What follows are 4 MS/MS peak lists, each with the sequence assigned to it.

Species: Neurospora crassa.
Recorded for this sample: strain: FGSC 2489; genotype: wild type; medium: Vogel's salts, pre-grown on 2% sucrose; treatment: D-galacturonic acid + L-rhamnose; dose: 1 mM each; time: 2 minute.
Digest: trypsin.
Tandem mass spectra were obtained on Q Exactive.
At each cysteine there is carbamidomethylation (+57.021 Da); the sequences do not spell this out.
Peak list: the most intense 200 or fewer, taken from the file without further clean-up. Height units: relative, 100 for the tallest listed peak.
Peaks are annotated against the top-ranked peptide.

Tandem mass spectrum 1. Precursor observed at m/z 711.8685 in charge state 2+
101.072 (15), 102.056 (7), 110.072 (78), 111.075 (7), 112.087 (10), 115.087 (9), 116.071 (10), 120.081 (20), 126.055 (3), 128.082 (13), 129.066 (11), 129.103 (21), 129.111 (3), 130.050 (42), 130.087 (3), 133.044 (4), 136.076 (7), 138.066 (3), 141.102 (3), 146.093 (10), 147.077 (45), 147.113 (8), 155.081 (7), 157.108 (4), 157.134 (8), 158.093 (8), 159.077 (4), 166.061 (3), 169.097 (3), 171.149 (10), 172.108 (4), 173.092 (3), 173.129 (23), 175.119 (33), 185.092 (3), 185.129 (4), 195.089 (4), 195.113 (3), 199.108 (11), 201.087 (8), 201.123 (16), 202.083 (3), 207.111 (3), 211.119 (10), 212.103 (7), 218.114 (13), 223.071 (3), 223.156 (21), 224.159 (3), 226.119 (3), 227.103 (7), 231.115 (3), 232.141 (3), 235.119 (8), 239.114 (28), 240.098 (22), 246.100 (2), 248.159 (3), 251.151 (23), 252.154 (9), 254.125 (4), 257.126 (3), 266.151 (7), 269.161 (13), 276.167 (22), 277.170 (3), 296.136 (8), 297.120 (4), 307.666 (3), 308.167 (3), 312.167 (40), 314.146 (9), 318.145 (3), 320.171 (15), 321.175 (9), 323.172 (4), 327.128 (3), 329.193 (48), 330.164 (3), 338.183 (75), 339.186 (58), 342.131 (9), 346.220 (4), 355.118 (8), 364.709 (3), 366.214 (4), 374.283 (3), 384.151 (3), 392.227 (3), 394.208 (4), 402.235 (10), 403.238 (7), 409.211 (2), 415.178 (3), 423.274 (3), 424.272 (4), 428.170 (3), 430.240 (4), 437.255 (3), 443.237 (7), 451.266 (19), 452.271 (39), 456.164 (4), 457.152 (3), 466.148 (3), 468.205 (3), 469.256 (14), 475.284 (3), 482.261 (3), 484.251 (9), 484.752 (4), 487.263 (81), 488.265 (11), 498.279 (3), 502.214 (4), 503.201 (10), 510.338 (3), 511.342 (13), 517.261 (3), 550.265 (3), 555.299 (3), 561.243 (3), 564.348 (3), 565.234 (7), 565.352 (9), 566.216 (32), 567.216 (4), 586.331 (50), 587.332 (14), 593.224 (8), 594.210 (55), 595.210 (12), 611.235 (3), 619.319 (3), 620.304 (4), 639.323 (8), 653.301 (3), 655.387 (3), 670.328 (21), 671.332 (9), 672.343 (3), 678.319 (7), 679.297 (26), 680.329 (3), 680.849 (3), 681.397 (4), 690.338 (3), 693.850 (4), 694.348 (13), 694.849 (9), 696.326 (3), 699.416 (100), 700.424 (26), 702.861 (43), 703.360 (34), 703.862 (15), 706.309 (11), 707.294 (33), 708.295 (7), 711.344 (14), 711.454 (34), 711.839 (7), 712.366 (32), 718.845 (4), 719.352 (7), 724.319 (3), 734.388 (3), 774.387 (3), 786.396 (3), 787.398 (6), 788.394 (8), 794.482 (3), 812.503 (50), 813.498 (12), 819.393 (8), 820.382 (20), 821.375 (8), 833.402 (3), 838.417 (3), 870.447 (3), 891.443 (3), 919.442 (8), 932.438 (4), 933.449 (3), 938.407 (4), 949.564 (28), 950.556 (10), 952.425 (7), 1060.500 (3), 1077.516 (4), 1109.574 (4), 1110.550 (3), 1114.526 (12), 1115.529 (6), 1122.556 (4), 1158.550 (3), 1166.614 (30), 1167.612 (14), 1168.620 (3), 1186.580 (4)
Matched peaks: y1 at 175.119, y2 at 232.141, y3 at 329.193, y4 at 430.240, y5 at 487.263, y6 at 586.331, y7 at 699.416, y8 at 812.503, y9 at 949.564, y9^2 at 475.284, y10^2 at 555.299, y11 at 1166.614, b2 at 257.126, b3 at 314.146, b5 at 611.235, b6 at 724.319, y1-H2O at 157.108, y1-NH3 at 158.093, y3-NH3 at 312.167, y5-H2O at 469.256, y8-H2O at 794.482, y12-NH3^2 at 639.323, b2-H2O at 239.114, b2-NH3 at 240.098, b3-H2O at 296.136, b3-NH3 at 297.120, b4-H2O at 456.164, b4-NH3 at 457.152, b5-H2O at 593.224, b5-NH3 at 594.210, b6-H2O at 706.309, b6-NH3 at 707.294, b7-H2O at 819.393, b7-NH3 at 820.382, b8-NH3 at 919.442, b10-NH3 at 1077.516, a1 at 101.072, a6 at 696.326, precursor-H2O^2 at 702.861, internal PG at 155.081, internal GT at 159.077, internal TP at 199.108, internal HI-CO at 223.156, internal HI at 251.151, internal GCH at 355.118, internal GCHI at 468.205, imm. H at 110.072, imm. R-NH3 at 112.087, imm. C(cam) at 133.044, imm. H iso1 at 111.075, internal HI-CO iso1 at 224.159, internal HI iso1 at 252.154, y5 iso1 at 488.265, y6 iso1 at 587.332, b5-NH3 iso1 at 595.210, y7 iso1 at 700.424, precursor-H2O^2 iso1 at 703.360, precursor-H2O^2 iso2 at 703.862, b6-NH3 iso1 at 708.295, y11 iso1 at 1167.612, y11 iso2 at 1168.620
ID: QQGCHILVGTPGR
Reliability: almost certain
Bonds covered: 11 of 12
Residues whose order the peaks leave open: none

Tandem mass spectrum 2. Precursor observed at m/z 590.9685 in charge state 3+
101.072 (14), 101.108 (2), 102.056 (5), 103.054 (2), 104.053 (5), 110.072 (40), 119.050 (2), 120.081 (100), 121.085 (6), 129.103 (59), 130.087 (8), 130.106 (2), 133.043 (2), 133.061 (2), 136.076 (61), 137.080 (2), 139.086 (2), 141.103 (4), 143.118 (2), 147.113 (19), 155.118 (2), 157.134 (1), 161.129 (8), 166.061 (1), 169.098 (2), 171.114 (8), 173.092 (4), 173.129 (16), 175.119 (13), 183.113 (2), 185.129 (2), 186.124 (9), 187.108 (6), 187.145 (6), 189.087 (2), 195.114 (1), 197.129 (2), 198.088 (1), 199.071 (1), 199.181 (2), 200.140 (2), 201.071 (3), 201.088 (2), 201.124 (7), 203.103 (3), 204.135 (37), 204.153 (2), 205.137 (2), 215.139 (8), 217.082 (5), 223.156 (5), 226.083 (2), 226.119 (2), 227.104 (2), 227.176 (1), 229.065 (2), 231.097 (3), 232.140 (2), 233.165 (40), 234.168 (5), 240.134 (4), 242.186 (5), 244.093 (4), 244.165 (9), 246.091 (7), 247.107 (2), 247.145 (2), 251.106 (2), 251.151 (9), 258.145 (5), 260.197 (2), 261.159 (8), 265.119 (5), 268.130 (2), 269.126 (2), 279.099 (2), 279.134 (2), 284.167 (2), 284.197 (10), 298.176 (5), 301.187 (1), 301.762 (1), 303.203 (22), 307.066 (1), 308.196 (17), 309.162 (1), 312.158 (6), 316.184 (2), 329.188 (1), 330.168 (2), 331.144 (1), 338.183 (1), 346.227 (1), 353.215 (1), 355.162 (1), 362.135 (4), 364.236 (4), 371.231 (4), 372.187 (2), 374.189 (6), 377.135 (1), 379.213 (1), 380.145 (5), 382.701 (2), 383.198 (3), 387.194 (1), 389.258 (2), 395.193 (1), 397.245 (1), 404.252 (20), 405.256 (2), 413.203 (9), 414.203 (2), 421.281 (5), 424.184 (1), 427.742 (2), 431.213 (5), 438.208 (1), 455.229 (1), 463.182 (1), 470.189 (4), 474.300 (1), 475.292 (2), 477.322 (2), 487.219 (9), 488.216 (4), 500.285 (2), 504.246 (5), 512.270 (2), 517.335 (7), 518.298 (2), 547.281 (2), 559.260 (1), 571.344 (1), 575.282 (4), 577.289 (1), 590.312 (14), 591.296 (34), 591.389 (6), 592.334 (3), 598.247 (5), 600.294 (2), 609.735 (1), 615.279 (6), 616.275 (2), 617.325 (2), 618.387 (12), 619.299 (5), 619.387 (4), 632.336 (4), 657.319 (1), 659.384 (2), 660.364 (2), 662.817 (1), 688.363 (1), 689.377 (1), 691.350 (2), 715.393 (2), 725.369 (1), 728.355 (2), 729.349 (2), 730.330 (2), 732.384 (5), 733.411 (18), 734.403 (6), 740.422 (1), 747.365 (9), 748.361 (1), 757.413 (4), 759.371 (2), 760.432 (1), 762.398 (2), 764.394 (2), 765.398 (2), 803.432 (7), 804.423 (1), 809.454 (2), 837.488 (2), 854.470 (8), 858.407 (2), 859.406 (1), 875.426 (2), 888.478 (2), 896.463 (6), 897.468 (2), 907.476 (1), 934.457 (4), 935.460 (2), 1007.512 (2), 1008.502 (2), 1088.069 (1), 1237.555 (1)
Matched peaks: y1 at 147.113, y2 at 204.135, y3 at 303.203, y4 at 404.252, y5 at 517.335, y6 at 618.387, y7 at 733.411, y8 at 896.463, b2 at 261.159, b3 at 389.258, b4 at 518.298, b5 at 632.336, b6 at 747.365, b6^2 at 374.189, b7 at 875.426, y1-H2O at 129.103, y1-NH3 at 130.087, y2-NH3 at 187.108, y6-NH3^2 at 301.187, y7-H2O at 715.393, y9-NH3 at 1007.512, b3-H2O^2 at 186.124, b4-H2O at 500.285, b6-H2O at 729.349, b6-NH3 at 730.330, b7-NH3 at 858.407, b10-NH3 at 1237.555, a2 at 233.165, internal TV-CO at 173.129, internal TV-H2O at 183.113, internal TL-CO at 187.145, internal DT-CO at 189.087, internal TL-H2O at 197.129, internal DT-H2O at 199.071, internal TV at 201.124, internal TL at 215.139, internal DT at 217.082, internal EN-H2O at 226.083, internal KE-H2O at 240.134, internal LK at 242.186, internal EN at 244.093, internal KE at 258.145, internal YD at 279.099, internal DTL-H2O at 312.158, internal DTL at 330.168, internal YDT-H2O at 362.135, internal LKE at 371.231, internal KEN at 372.187, internal YDT at 380.145, internal DTLT at 431.213, internal KEND at 487.219, imm. Q at 101.072, imm. K at 101.108, imm. E at 102.056, imm. F at 120.081, imm. Y at 136.076, imm. F iso1 at 121.085, y1-H2O iso1 at 130.106, imm. Y iso1 at 137.080, y2 iso1 at 205.137, a2 iso1 at 234.168, y4 iso1 at 405.256, y6 iso1 at 619.387, b7-NH3 iso1 at 859.406, y8 iso1 at 897.468
ID: FLKENDQYDTLTVGK
Reliability: almost certain
Bonds covered: 13 of 14
Residues whose order the peaks leave open: F1-L2

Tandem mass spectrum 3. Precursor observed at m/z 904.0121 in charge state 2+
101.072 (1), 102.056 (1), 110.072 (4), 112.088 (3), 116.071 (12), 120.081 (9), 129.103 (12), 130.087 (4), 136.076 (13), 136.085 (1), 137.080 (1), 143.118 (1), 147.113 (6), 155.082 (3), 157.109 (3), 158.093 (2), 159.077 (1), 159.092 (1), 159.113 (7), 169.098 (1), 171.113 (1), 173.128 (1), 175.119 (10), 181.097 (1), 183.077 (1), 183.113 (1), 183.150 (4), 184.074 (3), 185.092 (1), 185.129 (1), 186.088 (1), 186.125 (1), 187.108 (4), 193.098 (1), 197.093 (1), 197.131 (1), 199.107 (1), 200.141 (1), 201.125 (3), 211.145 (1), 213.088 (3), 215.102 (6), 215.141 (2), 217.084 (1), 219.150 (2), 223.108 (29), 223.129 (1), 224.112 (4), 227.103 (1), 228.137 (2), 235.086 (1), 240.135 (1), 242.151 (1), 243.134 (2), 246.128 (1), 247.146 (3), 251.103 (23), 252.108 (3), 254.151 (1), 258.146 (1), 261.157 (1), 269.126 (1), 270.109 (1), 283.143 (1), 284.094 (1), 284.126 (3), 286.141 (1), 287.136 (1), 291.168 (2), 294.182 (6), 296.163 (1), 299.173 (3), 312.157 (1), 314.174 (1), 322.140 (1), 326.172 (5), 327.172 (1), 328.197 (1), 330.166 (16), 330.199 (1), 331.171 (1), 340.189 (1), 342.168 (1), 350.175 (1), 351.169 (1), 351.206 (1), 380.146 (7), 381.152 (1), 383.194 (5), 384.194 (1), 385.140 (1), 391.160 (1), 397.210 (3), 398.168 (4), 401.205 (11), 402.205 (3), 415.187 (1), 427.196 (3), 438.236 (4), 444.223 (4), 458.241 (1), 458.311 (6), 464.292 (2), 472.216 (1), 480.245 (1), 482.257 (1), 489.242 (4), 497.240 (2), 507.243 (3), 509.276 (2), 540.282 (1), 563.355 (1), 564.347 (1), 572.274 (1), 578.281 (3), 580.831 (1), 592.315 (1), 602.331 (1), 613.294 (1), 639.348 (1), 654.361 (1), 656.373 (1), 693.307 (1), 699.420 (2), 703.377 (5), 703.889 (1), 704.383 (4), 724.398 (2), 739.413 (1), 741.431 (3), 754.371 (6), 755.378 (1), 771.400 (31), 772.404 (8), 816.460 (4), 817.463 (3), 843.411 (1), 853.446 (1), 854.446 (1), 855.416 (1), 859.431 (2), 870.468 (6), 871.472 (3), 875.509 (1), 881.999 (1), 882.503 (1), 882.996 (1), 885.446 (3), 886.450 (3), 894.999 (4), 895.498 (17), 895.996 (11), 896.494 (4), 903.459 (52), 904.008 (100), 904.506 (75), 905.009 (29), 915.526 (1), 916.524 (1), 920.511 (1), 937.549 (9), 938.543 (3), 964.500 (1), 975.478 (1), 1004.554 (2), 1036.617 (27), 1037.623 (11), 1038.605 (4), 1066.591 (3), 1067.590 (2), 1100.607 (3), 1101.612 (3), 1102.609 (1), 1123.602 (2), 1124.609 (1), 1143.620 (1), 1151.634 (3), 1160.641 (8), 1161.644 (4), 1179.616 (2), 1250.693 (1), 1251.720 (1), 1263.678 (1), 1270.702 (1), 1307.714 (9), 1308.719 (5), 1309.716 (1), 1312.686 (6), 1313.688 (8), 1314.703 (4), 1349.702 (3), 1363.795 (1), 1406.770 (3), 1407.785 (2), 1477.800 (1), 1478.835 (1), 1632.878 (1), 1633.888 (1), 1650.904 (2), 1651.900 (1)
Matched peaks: y1 at 175.119, y4 at 458.311, y7 at 741.431, y9 at 937.549, y10 at 1036.617, y11 at 1151.634, y13 at 1363.795, y16 at 1650.904, b4 at 444.223, b6 at 656.373, b7 at 771.400, b8 at 870.468, b10 at 1066.591, b11 at 1123.602, b13 at 1349.702, b16 at 1632.878, y1-H2O at 157.109, y1-NH3 at 158.093, y3-NH3 at 328.197, y7-NH3 at 724.398, y9-NH3 at 920.511, b4-NH3 at 427.196, b5-NH3 at 540.282, b6-NH3 at 639.348, b7-NH3 at 754.371, b8-NH3 at 853.446, precursor-H2O^2 at 894.999, precursor-NH3^2 at 895.498, precursor^2 at 904.008, internal PVG at 254.151, internal GPE at 284.126, internal DVP at 312.157, internal VDV at 314.174, internal PEL at 340.189, internal VGPE at 383.194, internal GPEL at 397.210, internal TGEI at 401.205, internal PVGPE at 480.245, imm. E at 102.056, imm. R-NH3 at 112.088, internal VGPE iso1 at 384.194, internal TGEI iso1 at 402.205, b7-NH3 iso1 at 755.378, b7 iso1 at 772.404, b8-NH3 iso1 at 854.446, b8 iso1 at 871.472, precursor-NH3^2 iso1 at 895.996, precursor-NH3^2 iso2 at 896.494, precursor^2 iso1 at 904.506, precursor^2 iso2 at 905.009, y10 iso1 at 1037.623, b10 iso1 at 1067.590, b11 iso1 at 1124.609, b16 iso1 at 1633.888, y16 iso1 at 1651.900
ID: RTGEIVDVPVGPELLGR
Reliability: almost certain
Bonds covered: 9 of 16
Residues whose order the peaks leave open: T2-E4, I5-V6, P9-V10, P12-E13, L14-G16

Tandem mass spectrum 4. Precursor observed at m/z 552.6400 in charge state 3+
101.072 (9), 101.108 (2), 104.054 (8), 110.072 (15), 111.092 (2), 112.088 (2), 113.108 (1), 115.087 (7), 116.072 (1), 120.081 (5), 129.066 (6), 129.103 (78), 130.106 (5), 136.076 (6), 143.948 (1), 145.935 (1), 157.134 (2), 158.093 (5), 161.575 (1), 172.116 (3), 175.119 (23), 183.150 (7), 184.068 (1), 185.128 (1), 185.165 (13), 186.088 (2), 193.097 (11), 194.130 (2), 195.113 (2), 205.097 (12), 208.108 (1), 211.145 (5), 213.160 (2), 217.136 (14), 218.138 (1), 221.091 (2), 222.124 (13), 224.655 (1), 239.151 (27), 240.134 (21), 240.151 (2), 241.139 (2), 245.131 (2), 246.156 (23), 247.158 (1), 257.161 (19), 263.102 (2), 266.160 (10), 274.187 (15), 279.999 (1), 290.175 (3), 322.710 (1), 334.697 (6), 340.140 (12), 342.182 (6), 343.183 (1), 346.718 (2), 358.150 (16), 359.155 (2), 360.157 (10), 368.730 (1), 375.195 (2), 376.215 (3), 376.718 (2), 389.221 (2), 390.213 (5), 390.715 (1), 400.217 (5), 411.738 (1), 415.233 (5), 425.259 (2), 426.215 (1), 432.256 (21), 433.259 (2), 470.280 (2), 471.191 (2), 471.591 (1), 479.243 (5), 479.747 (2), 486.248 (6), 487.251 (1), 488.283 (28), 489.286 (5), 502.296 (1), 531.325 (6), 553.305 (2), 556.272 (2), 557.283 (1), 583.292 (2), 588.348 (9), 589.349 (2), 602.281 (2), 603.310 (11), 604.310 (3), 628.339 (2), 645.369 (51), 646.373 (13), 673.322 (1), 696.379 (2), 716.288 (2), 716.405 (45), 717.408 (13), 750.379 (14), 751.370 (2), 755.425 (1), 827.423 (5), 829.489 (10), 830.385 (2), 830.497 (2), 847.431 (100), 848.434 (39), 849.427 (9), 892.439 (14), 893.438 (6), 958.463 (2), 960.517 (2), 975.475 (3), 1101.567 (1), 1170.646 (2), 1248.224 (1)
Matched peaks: y1 at 175.119, y2 at 274.187, y4 at 432.256, y5 at 531.325, y6 at 588.348, y7 at 645.369, y8 at 716.405, y9 at 829.489, y10 at 960.517, b2 at 221.091, b3 at 358.150, b4 at 486.248, b5 at 583.292, b6 at 696.379, b7 at 827.423, y1-NH3 at 158.093, y2-NH3 at 257.161, y4-NH3 at 415.233, y7-NH3 at 628.339, b3-H2O at 340.140, a2 at 193.097, internal AGG at 186.088, internal PIM at 342.182, internal KPIM at 470.280, imm. K at 101.108, imm. M at 104.054, imm. H at 110.072, imm. R-NH3 at 112.088, imm. Y at 136.076, internal PIM iso1 at 343.183, b3 iso1 at 359.155, y4 iso1 at 433.259, b4 iso1 at 487.251, y6 iso1 at 589.349, y7 iso1 at 646.373, y8 iso1 at 717.408, y9 iso1 at 830.497
ID: GYHKPIMIAGGVGTVR
Reliability: almost certain
Bonds covered: 13 of 15
Residues whose order the peaks leave open: G1-Y2, G13-T14